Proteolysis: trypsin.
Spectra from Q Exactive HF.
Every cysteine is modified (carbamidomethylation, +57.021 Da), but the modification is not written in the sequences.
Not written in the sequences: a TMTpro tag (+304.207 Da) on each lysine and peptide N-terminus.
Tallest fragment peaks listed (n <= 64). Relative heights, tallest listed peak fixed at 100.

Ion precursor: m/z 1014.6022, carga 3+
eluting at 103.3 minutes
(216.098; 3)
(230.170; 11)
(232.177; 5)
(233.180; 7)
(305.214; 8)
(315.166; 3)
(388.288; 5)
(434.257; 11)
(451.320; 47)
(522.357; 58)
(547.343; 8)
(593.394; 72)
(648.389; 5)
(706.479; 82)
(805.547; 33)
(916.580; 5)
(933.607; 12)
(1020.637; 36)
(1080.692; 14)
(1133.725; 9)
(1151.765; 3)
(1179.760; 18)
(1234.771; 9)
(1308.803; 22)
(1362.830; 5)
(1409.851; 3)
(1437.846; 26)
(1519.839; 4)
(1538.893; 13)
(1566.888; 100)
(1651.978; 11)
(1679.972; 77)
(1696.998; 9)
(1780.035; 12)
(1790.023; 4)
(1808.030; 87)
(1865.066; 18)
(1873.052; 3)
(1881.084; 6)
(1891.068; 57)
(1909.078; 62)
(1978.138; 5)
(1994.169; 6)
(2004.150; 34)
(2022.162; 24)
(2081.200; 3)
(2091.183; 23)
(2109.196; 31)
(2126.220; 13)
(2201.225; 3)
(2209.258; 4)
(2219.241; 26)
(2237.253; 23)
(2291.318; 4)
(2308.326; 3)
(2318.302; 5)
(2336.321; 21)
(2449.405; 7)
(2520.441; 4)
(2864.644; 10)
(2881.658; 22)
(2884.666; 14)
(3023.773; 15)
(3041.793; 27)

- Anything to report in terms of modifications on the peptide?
  No, none to report.

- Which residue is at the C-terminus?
  That is lysine (K).

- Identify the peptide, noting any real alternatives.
  ELTKVEEEIQTLSQVLAAK [firm]

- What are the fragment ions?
  216.098 is internal SQ; 305.214 is whole tag; 315.166 is internal SQV; 434.257 is b1; 451.320 is y1; 522.357 is y2; 547.343 is b2; 593.394 is y3; 648.389 is b3; 706.479 is y4; 805.547 is y5; 916.580 is y6-NH3; 933.607 is y6; 1020.637 is y7; 1080.692 is b4; 1133.725 is y8; 1151.765 is a5; 1179.760 is b5; 1234.771 is y9; 1308.803 is b6; 1362.830 is y10; 1409.851 is a7; 1437.846 is b7; 1538.893 is a8; 1566.888 is b8; 1651.978 is a9; 1679.972 is b9; 1780.035 is a10; 1790.023 is b10-H2O; 1808.030 is b10; 1881.084 is a11; 1891.068 is b11-H2O; 1909.078 is b11; 1994.169 is a12; 2004.150 is b12-H2O; 2022.162 is b12; 2081.200 is a13; 2091.183 is b13-H2O; 2109.196 is b13; 2209.258 is a14; 2219.241 is b14-H2O; 2237.253 is b14; 2308.326 is a15; 2318.302 is b15-H2O; 2336.321 is b15; 2449.405 is b16; 2520.441 is b17; 3041.793 is prec

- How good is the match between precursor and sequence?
  By calculation the m/z is 1014.6020, which means an error of +0.2 ppm.

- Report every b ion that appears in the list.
  b1, b2, b3, b4, b5, b6, b7, b8, b9, b10, b11, b12, b13, b14, b15, b16 and b17.

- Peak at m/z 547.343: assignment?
  The m/z 547.343 peak is b2, meaning the first 2 residues (EL), charge 1+.

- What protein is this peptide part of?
  Tumor protein D52 (Tpd52, A0ABK0LBP7), residues 180 to 198.